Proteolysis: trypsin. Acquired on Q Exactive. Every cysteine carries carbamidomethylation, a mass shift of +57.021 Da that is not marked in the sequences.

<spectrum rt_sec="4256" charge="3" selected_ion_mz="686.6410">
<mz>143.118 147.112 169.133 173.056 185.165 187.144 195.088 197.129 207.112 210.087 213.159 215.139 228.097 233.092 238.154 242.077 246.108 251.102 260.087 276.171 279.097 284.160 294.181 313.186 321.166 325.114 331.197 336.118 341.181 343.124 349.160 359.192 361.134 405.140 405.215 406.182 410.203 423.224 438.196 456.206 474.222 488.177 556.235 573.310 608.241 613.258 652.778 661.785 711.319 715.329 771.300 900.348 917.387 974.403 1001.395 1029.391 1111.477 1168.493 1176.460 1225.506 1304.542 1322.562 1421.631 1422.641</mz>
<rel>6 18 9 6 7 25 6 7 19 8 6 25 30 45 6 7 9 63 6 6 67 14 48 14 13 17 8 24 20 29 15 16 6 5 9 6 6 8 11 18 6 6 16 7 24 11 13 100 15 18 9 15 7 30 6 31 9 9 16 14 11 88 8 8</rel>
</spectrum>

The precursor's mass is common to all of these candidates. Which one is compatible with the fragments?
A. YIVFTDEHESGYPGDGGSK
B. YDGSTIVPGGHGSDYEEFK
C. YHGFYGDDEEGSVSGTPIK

YDGSTIVPGGHGSDYEEFK, option B. The b and y ion matches total 1 for A, 17 for B and 1 for C.

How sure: 99%
Marked peaks:
147.112: y1
294.181: y2
423.224: y3
715.329: y5
917.387: y7
974.403: y8
1111.477: y9
556.235: y9^2
1168.493: y10
1225.506: y11
613.258: y11^2
1322.562: y12
661.785: y12^2
1421.631: y13
711.319: y13^2
279.097: b2
336.118: b3
276.171: y2-18
405.215: y3-18
349.160: y5-18^2
1304.542: y12-18
652.778: y12-18^2
405.140: b4-18
251.102: a2
169.133: int(VP-28)
173.056: int(DG)
185.165: int(IV-28)
187.144: int(TI-28)
195.088: int(GH)
197.129: int(VP)
213.159: int(IV)
215.139: int(TI)
228.097: int(GST-18)
242.077: int(DGS-18)
246.108: int(GST)
260.087: int(DGS)
359.192: int(GSTI)
361.134: int(DGST)
406.182: int(PGGHG)
1422.641: y13+i